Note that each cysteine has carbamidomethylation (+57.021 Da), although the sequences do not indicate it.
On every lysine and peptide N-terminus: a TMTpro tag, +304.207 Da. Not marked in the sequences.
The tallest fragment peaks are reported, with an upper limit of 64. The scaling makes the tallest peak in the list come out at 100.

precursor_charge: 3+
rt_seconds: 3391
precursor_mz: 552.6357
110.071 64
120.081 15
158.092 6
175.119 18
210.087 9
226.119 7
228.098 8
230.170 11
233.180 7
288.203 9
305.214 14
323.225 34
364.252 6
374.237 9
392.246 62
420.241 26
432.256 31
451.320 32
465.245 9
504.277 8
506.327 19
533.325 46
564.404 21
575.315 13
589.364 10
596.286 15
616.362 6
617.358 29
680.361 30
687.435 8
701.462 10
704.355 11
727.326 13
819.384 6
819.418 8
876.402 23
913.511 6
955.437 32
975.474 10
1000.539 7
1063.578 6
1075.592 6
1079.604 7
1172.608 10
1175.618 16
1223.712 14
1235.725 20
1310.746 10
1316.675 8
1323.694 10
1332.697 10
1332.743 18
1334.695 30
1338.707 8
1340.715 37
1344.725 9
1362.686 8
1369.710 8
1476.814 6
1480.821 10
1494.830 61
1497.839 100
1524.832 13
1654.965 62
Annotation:
m/z 451.320: y(1)+ +K
m/z 564.404: y(2)+ +L
m/z 701.462: y(3)+ +H
m/z 465.245: b(1)+ +C
m/z 596.286: b(2)+ +M
m/z 727.326: b(3)+ +M
m/z 955.437: b(5)+ +LD
m/z 110.071: immonium H
m/z 305.214: intact tag
Rank 1: CMMLDHLK
Certainty: 0.85
Could also be: none close
Mods: only the fixed ones | Mass error: -0.1 ppm | Backbone bonds with an ion: 6 of 7 | Protein match: Isocitrate dehydrogenase [NAD] subunit gamma 1, mitochondrial (Idh3g, P41565) | Position in protein: 333-340 | Protein's organism: Rattus norvegicus | Observed mass: 1654.885 Da | Residues the ladder does not order: L4-D5

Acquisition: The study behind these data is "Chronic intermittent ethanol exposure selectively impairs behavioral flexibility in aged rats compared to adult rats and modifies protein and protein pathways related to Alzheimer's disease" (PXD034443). Sample species: Rattus norvegicus. The sample: material: hippocampus; time: aged (70 weeks old at start); tmt mix: ethanol gavage and water gavage rats; fraction: 11. Peptides were generated by digestion with trypsin. MS instrument: Q Exactive HF.